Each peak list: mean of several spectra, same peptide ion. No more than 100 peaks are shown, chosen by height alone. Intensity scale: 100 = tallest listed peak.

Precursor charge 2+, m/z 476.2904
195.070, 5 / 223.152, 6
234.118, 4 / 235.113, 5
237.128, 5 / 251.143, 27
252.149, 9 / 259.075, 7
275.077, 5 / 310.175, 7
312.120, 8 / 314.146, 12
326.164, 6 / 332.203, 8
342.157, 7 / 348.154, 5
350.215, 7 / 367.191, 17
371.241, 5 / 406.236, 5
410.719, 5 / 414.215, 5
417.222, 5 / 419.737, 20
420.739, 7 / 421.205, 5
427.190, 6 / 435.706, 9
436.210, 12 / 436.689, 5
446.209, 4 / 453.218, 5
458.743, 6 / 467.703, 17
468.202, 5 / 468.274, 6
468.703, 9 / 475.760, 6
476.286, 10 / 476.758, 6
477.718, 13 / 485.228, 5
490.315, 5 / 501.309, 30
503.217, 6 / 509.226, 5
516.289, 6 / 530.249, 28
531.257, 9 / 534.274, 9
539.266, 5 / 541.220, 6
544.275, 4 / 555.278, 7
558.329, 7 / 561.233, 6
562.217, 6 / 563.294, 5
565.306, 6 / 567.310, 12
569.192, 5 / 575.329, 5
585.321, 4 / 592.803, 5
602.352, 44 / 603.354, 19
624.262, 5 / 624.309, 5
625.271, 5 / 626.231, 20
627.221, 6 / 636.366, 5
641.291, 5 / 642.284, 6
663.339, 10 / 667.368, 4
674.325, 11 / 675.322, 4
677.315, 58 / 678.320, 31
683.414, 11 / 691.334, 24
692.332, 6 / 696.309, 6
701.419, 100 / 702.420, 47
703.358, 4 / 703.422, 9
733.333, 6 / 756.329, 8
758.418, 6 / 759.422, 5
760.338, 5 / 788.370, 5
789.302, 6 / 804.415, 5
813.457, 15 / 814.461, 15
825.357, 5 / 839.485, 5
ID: LHVTGGVLR
Confidence: 0.99
Other contenders: nothing close
PTMs: none
Chemical formula: C42H74N14O11
Calculated mass: 950.5661 Da
Matched intensity: 34%
Cleavages seen: 5 of 8
Order not shown by the fragments: V7-R9
Marked peaks: y7 (701.419) | y7 M+1 (702.420) | y6 (602.352) | y5 (501.309) | b2 (251.143) | y8++ (419.737) | y6 M+1 (603.354) | y7-H2O (683.414) | precursor++ (476.286) | y7 M+2 (703.422) | b2 M+1 (252.149) | b3-H2O (332.203) | b3 (350.215) | b6 (565.306) | a2 (223.152) | y6-NH3 (585.321)

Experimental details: Organism of origin: Zea mays. The method of fragmentation was CID.